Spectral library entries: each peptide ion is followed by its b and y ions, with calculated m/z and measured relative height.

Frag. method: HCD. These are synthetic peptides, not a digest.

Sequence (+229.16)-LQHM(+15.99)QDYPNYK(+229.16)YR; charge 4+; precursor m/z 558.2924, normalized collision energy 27
175.1190:11.8[y1] 304.6895:100.0[b3++] 343.2543:8.8[b1] 357.2046:2.9[y6+++] 378.2072:79.4[b4++]
442.2365:23.5[b5++] 471.3128:64.7[b2] 499.7500:47.1[b6++] 535.3032:55.9[y6++] 541.5993:55.9[y10+++]
581.2816:11.8[b7++] 587.2856:17.7[y11+++] 608.3718:52.9[b3] 616.8349:73.5[y7++] 631.6625:5.9[b11+++]
674.3484:44.1[y8++] 686.0169:2.9[b12+++] 738.3777:64.7[y9++] 811.8954:20.6[y10++]

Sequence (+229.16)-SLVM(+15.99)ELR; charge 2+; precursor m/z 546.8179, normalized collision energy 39
175.1190:51.0[y1] 288.2030:100.0[y2] 317.2022:19.0[b1] 417.2456:5.0[y3] 430.2863:30.0[b2]
529.3547:43.0[b3] 676.3901:5.0[b4] 805.4327:12.0[b5]

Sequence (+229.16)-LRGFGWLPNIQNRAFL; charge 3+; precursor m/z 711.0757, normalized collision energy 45
132.1019:8.6[y1] 250.1813:19.0[b2++] 278.6920:13.8[b3++] 279.1703:17.2[y2] 343.2543:44.8[b1]
352.2263:10.3[b4++] 380.7370:81.1[b5++] 473.7767:100.0[b6++] 499.3554:34.5[b2] 506.3085:17.2[y4]
530.3187:53.5[b7++] 578.8451:15.5[b8++] 620.3515:32.8[y5] 635.8665:51.7[b9++] 703.4453:8.6[b4]
748.4100:63.8[y6] 760.4667:98.3[b5] 861.4941:44.8[y7] 946.5460:70.7[b6] 975.5370:58.6[y8]
1059.6301:24.1[b7] 1072.5898:98.3[y9] 1185.6738:6.9[y10]

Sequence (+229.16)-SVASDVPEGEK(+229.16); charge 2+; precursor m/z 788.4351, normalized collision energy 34
317.2022:3.3[b1] 376.2757:3.3[y1] 394.7212:0.3[y5++] 416.2707:3.2[b2] 487.3078:2.8[b3]
505.3183:0.5[y2] 562.3398:3.4[y3] 574.3398:1.1[b4] 689.3668:12.8[b5] 691.3824:0.5[y4]
788.4351:100.0[y5] 885.4879:0.1[b7] 887.5035:4.1[y6] 1002.5305:0.6[y7] 1014.5305:0.8[b8]
1071.5520:0.3[b9] 1089.5625:1.0[y8] 1160.5996:1.0[y9] 1200.5946:0.5[b10] 1259.6681:0.4[y10]

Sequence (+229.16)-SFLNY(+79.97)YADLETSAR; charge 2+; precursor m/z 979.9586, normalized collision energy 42
175.1190:77.0[y1] 246.1561:19.0[y2] 317.2022:100.0[b1] 333.1881:19.0[y3] 434.2358:52.0[y4]
464.2707:74.0[b2] 563.2784:12.0[y5] 577.3547:38.0[b3] 676.3624:89.0[y6] 691.3976:52.0[b4]
791.3893:9.0[y7] 862.4265:8.0[y8] 934.4273:20.0[b5] 1025.4899:9.0[y9] 1097.4906:5.0[b6]
1168.5277:2.0[b7] 1268.5195:2.0[y10] 1283.5547:14.0[b8] 1382.5624:3.0[y11] 1396.6388:1.0[b9]
1495.6465:2.0[y12] 1642.7148:2.0[y13] 1784.7982:1.0[b13]

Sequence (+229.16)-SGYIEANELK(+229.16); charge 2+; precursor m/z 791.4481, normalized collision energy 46
317.2022:37.4[b1] 374.2237:73.6[b2] 376.2757:37.4[y1] 489.3598:14.3[y2] 537.2870:100.0[b3]
618.4024:2.2[y3] 650.3711:26.4[b4] 732.4453:3.3[y4] 779.4137:30.8[b5] 803.4824:3.3[y5]
850.4508:12.1[b6] 964.4937:9.9[b7] 1093.5364:2.2[b8]

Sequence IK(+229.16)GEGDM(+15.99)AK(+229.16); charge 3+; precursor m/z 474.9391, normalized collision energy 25
236.1783:2.0[b2++] 264.6890:3.0[b3++] 297.6778:45.0[y3++] 329.2103:11.0[b4++] 355.1912:18.0[y4++]
357.7210:3.0[b5++] 376.2757:90.0[y1] 383.7020:25.0[y5++] 415.2345:28.0[b6++] 447.3128:100.0[y2]
471.3492:29.0[b2] 476.7340:12.0[y7++] 488.7522:23.0[b7++] 524.2708:12.0[b8++] 528.3707:10.0[b3]
594.3483:26.0[y3] 655.3629:14.0[y8++] 657.4133:40.0[b4] 709.3752:7.0[y4] 714.4348:19.0[b5]
766.3967:16.0[y5] 829.4617:25.0[b6] 952.4607:2.0[y7]